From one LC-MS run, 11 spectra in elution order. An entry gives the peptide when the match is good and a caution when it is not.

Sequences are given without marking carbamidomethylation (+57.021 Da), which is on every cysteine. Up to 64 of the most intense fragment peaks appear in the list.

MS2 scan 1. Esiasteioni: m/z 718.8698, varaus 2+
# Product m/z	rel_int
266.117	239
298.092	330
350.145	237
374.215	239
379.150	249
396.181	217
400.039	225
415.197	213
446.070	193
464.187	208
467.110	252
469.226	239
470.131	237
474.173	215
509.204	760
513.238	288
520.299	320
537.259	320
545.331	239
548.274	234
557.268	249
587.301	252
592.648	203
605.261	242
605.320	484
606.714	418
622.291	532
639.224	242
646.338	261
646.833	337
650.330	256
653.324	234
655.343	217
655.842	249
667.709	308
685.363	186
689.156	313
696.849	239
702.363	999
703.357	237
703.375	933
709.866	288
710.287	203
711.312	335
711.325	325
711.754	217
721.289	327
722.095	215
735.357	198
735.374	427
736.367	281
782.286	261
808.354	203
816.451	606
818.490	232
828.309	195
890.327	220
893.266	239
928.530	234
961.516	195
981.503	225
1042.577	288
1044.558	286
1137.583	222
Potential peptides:
1. GAHQ(+0.98)NIIPASTGAAK - 0.75
2. GAHQN(+0.98)IIPASTGAAK - 0.05
The site of the modification is ambiguous.
Explained peaks, assuming the first:
- 266.117: b3
- 509.204: b5
- 537.259: b11-H2O 2+
- 587.301: y7-H2O
- 605.261: b6-NH3
- 605.320: y7
- 622.291: b6
- 646.338: y13-NH3 2+
- 702.363: y8
- 709.866: precursor-H2O 2+
- 735.374: b7
- 928.530: y10
- 1042.577: y11

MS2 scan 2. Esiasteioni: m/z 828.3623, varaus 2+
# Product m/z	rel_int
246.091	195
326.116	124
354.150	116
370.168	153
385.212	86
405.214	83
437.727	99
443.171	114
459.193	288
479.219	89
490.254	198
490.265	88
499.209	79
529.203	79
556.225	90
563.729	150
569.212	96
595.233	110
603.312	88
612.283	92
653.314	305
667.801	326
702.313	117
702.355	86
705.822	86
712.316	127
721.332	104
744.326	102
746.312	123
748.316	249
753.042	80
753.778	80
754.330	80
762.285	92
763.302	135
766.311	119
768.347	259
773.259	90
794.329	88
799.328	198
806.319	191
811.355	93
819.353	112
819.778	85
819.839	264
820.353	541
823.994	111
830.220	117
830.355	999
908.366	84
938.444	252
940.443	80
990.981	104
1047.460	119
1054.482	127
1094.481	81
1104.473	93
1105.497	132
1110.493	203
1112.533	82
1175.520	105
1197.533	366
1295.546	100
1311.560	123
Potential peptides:
1. MNVNSGDGIDYSQQK - 0.99
Monoisotopic mass: 1654.7257 Da | Peptide ends: one end was not made by the enzyme | Residues the ladder does not order: M1-N2, G6-D7, G8-I9, S12-K15
Explained peaks:
- 246.091: b2
- 385.212: y3-H2O
- 459.193: b4
- 490.265: y4
- 529.203: b5-NH3
- 653.314: y5
- 705.822: y13 2+
- 754.330: y14-NH3 2+
- 768.347: y6
- 819.353: precursor-H2O 2+
- 819.839: precursor-NH3 2+
- 938.444: y8
- 1110.493: y10
- 1197.533: y11
- 1311.560: y12

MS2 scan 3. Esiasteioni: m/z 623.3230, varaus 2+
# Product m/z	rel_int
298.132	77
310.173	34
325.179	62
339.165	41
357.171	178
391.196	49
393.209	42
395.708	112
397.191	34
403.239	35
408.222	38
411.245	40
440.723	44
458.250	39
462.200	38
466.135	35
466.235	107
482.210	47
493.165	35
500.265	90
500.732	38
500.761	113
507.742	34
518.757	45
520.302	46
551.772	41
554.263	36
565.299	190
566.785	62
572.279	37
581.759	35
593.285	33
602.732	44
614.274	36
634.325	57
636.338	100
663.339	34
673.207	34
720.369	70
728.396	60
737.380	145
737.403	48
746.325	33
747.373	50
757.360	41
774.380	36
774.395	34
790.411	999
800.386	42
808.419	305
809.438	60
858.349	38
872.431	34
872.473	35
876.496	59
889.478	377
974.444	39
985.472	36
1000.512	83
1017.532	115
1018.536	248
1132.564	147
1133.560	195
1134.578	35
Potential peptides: unassigned

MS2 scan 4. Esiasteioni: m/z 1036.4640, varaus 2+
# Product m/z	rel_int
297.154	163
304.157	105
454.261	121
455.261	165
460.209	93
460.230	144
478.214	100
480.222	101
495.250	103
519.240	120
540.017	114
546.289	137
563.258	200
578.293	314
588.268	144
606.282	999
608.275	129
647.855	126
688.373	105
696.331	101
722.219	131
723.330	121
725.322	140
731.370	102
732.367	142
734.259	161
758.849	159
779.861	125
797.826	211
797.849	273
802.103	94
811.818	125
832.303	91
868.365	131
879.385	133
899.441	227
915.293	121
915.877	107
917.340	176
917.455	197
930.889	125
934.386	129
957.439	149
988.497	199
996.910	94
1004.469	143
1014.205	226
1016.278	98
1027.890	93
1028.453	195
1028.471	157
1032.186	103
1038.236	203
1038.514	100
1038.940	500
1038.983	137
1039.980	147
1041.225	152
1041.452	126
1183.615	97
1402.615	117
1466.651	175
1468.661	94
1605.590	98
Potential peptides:
1. SAVGYQPTLATDM(+15.99)GTMQER - 0.85
2. SAVGYQPTLATDMGTM(+15.99)QER - 0.10
The site of the modification is ambiguous.
Monoisotopic mass: 2070.9350 Da | Peptide ends: one end was not made by the enzyme | Residues the ladder does not order: S1-A2, V3-G4, P7-L9, T11-D12, M13-T15, M16-Q17, E18-R19
Explained peaks, assuming the first:
- 297.154: b4-H2O
- 304.157: y2
- 460.209: b5-H2O
- 563.258: y4
- 588.268: b6-H2O
- 606.282: b6
- 725.322: y13-NH3 2+
- 797.849: y14 2+
- 868.365: y7
- 879.385: y15 2+
- 899.441: b9-H2O
- 917.455: b9
- 957.439: y17 2+
- 988.497: b10
- 1004.469: precursor-CH4SO 2+
- 1466.651: y13

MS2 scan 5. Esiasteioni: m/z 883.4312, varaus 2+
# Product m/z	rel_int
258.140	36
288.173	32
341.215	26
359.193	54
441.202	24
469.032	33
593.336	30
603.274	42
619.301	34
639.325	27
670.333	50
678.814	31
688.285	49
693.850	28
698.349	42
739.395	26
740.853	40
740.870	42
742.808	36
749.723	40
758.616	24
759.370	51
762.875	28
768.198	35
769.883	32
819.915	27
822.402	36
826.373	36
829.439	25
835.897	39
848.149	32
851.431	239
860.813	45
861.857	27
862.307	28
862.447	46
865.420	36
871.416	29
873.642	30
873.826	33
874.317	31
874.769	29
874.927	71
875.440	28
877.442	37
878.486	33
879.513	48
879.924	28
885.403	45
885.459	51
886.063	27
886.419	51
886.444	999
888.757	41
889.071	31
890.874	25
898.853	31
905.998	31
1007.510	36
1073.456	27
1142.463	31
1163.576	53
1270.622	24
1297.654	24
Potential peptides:
1. LMSHLGRPDGVPM(+15.99)PDK - 0.55
Explained peaks:
- 359.193: y3
- 603.274: y5
- 639.325: b6
- 759.370: y7
- 874.927: precursor-NH3 2+
- 875.440: b8-NH3
- 1007.510: b9
- 1163.576: b11
- 1297.654: y12

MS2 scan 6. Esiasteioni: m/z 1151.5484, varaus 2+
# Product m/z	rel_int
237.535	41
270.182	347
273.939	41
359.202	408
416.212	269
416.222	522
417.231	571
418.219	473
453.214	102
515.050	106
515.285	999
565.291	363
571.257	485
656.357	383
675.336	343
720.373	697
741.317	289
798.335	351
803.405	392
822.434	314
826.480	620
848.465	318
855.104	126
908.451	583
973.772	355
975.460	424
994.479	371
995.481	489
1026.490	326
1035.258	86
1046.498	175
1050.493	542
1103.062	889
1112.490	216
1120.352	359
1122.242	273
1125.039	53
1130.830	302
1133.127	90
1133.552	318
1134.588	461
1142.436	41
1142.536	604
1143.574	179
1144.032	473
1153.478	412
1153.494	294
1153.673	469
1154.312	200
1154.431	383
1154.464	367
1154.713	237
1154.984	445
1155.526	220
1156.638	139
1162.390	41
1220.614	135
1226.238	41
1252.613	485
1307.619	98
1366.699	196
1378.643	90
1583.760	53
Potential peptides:
1. TTITTTTTSSSGLGS(+79.97)PTIVGSPR - 0.90
Monoisotopic mass: 2301.1101 Da | Residues the ladder does not order: T1-T4, T8-S9, S11-L13, G14-S15, P16-I18, S21-R23
Explained peaks:
- 359.202: y3
- 416.222: y4
- 417.231: b4
- 515.285: y5
- 720.373: b7
- 803.405: b8-H2O
- 826.480: y8
- 908.451: b9
- 975.460: y9-H2O
- 995.481: b10
- 1050.493: y10
- 1142.536: precursor-H2O 2+
- 1252.613: b13
- 1307.619: y13
- 1378.643: b15-H3PO4

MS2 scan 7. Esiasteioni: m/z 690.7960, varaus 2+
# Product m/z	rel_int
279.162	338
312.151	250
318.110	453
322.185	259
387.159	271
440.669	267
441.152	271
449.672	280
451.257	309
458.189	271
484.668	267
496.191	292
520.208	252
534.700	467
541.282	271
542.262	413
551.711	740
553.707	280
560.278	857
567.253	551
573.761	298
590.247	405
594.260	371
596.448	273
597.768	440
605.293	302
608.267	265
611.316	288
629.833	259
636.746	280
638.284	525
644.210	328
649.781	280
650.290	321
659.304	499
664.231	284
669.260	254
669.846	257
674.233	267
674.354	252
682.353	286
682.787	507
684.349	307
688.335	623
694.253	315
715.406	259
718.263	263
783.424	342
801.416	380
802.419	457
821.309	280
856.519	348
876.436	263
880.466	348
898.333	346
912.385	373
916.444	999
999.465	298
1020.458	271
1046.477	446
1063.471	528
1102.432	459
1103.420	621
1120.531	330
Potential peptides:
1. GEMM(+15.99)DLQHGSLF - 0.99
Monoisotopic mass: 1379.5850 Da | Peptide ends: one end was not made by the enzyme | Residues the ladder does not order: G1-E2, H8-S10
Explained peaks:
- 318.110: b3
- 542.262: y5-H2O
- 551.711: b10 2+
- 560.278: y5
- 597.768: y10 2+
- 608.267: b11 2+
- 688.335: y6
- 783.424: y7-H2O
- 801.416: y7
- 821.309: b7
- 916.444: y8
- 1063.471: y9
- 1102.432: b10

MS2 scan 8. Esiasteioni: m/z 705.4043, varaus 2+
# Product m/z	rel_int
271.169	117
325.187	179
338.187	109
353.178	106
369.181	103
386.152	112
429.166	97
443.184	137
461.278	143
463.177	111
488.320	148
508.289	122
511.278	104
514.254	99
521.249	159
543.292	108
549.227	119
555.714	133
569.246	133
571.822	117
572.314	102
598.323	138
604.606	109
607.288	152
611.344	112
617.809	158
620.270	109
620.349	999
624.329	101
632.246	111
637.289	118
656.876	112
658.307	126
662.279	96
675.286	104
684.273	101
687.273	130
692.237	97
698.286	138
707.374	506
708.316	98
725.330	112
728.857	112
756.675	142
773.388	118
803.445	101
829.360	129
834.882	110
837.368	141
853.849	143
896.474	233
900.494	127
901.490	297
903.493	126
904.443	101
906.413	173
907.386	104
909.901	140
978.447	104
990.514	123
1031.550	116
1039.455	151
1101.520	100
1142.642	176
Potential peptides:
1. VAPLQANEVSILR - 0.35
Explained peaks:
- 488.320: y4
- 571.822: y10 2+
- 611.344: y11-H2O 2+
- 620.349: y11 2+
- 1142.642: y10

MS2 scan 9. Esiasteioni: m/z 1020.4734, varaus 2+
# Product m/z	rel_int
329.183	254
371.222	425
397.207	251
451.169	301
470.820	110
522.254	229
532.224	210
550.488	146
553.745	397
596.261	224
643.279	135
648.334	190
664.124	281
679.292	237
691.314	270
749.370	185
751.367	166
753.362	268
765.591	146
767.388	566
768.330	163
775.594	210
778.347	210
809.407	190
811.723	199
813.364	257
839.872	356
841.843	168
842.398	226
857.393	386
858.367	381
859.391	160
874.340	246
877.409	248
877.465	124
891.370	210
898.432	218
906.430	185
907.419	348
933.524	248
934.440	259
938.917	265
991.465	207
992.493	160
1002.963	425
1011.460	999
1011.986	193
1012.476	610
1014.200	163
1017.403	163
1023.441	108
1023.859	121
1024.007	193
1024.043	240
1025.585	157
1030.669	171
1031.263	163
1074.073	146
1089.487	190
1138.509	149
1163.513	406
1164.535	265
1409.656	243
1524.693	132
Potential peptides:
1. EVVSTDFVGDSHSSIFDAK - 0.99
Monoisotopic mass: 2038.9484 Da | Peptide ends: one end was not made by the enzyme | Residues the ladder does not order: E1-V2, V3-S4, S11-H12, S13-K19
Explained peaks:
- 397.207: b4-H2O
- 553.745: y10 2+
- 749.370: y7-H2O
- 767.388: y7
- 778.347: b7
- 813.364: y15 2+
- 877.409: b8
- 906.430: y17 2+
- 934.440: b9
- 991.465: y9
- 1011.460: precursor-H2O 2+
- 1011.986: precursor-NH3 2+
- 1089.487: y10-NH3
- 1163.513: y11
- 1409.656: y13
- 1524.693: y14

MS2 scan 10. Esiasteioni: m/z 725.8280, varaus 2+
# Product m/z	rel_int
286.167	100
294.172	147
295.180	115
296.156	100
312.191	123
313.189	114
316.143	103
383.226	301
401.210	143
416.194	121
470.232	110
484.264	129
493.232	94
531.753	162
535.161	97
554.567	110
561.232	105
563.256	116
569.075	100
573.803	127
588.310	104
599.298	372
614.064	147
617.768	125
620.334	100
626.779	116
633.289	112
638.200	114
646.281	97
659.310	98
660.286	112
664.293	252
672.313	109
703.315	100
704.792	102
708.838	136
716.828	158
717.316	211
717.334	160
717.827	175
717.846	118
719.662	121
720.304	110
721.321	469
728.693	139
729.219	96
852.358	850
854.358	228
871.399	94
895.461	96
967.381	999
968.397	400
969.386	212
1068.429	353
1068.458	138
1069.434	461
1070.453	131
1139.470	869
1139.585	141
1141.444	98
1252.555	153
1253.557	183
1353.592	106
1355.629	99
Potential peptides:
1. PTLATDMGTMQER - 0.99
Monoisotopic mass: 1449.6592 Da | Peptide ends: one end was not made by the enzyme | Residues the ladder does not order: M10-R13
Explained peaks:
- 312.191: b3
- 383.226: b4
- 484.264: b5
- 561.232: y10-H2O 2+
- 563.256: y4
- 599.298: b6
- 617.768: y11-H2O 2+
- 626.779: y11 2+
- 646.281: y5-H2O
- 664.293: y5
- 703.315: y6-H2O
- 716.828: precursor-H2O 2+
- 717.316: precursor-NH3 2+
- 717.334: precursor-H2O 2+ isotope
- 721.321: y6
- 852.358: y7
- 967.381: y8
- 1068.429: y9
- 1069.434: y9 isotope
- 1139.470: y10
- 1252.555: y11
- 1253.557: y11 isotope
- 1353.592: y12

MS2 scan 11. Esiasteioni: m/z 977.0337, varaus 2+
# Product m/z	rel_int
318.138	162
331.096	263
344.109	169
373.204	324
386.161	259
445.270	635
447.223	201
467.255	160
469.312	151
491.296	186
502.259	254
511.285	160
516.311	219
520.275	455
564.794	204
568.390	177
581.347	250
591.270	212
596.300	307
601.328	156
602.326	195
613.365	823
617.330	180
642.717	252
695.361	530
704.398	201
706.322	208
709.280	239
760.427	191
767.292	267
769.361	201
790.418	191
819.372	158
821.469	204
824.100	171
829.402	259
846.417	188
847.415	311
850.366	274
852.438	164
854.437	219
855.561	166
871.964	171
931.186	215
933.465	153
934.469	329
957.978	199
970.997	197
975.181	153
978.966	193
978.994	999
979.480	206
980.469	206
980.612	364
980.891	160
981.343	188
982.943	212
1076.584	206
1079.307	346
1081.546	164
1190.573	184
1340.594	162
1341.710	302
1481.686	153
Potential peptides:
1. PIAAQVDKEQLFPAAQVK - 0.70
Explained peaks:
- 445.270: y4
- 516.311: y5
- 613.365: y6
- 695.361: b7
- 760.427: y7
- 790.418: b15 2+
- 854.437: b16 2+
- 871.964: y16 2+

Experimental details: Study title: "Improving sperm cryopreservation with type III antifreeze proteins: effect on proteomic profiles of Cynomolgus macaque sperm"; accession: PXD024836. The study asks how antifreeze protein III (AFP III) protects cynomolgus macaque sperm during cryopreservation. Sperm proteomes of three groups were compared: fresh sperm, sperm frozen-thawed without AFP III, and sperm frozen-thawed with 0.1 µg/ml AFP III. Washed sperm were sonicated in lysis buffer, and protein was quantified by BCA and digested with trypsin. Peptides were separated on a 25 cm C18 column with a nanoElute UHPLC and analysed label-free on a timsTOF Pro in PASEF mode. Experimental condition: organism: Macaca fascicularis; material: sperm. The proteins were cleaved with trypsin. The peptides were measured on timsTOF Pro.